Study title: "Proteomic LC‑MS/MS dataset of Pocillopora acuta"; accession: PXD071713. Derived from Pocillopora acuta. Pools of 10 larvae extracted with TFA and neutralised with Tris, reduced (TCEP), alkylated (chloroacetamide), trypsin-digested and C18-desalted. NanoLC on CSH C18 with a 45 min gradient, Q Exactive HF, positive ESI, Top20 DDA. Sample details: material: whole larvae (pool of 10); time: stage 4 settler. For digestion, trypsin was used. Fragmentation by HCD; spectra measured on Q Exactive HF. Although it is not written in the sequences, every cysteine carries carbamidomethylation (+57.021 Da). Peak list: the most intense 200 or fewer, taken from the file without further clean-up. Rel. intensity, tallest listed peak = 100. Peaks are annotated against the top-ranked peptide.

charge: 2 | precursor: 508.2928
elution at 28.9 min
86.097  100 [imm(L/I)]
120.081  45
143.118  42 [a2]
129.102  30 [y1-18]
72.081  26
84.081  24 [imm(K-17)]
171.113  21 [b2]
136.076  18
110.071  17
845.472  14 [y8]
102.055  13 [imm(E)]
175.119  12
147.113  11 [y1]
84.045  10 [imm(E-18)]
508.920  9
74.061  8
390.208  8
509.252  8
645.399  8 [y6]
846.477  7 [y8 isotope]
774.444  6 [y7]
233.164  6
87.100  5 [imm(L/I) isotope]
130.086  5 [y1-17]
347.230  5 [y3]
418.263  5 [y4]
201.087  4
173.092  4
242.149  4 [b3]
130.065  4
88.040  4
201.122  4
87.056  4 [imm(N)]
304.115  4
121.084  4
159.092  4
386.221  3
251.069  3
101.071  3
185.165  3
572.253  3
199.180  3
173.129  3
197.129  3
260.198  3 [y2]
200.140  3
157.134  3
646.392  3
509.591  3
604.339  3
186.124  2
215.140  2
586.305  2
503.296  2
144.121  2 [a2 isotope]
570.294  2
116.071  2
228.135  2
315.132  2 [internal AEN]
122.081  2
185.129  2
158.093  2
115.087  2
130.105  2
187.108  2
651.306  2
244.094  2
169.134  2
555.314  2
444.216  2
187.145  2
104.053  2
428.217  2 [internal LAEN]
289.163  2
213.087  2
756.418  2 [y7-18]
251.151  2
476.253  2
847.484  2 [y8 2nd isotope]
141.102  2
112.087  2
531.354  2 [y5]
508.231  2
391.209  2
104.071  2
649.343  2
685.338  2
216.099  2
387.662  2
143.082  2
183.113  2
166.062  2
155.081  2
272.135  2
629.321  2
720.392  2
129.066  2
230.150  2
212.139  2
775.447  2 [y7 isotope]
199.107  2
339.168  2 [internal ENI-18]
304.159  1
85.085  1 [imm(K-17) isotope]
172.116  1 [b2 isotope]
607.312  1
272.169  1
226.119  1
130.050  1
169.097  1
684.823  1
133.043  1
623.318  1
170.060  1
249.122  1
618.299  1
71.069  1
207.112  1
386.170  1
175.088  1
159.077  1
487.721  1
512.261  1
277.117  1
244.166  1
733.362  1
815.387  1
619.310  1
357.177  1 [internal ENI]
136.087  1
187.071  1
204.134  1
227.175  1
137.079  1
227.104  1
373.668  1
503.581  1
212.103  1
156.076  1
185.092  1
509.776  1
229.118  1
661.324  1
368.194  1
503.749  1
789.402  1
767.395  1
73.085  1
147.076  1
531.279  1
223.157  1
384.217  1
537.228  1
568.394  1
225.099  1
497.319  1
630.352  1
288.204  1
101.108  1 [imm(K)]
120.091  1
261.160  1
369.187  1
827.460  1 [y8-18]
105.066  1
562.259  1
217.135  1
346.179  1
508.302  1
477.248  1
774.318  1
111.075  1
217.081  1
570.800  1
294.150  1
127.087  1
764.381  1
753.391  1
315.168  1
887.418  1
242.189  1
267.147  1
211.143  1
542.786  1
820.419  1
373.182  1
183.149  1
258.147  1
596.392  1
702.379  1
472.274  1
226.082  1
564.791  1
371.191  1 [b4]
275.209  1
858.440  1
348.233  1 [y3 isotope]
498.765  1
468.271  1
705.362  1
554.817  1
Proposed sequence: GLAENIASLK
P(correct): 0.99
Modified residues: none
Intensity explained: 45%
Backbone bonds with an ion: 8 of 9
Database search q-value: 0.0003
From protein: Rootletin-like coiled-coil domain-containing protein (pdam_00009995, A0A3M6V0K0)
Location: 914-923
Measured neutral mass: 1014.571 Da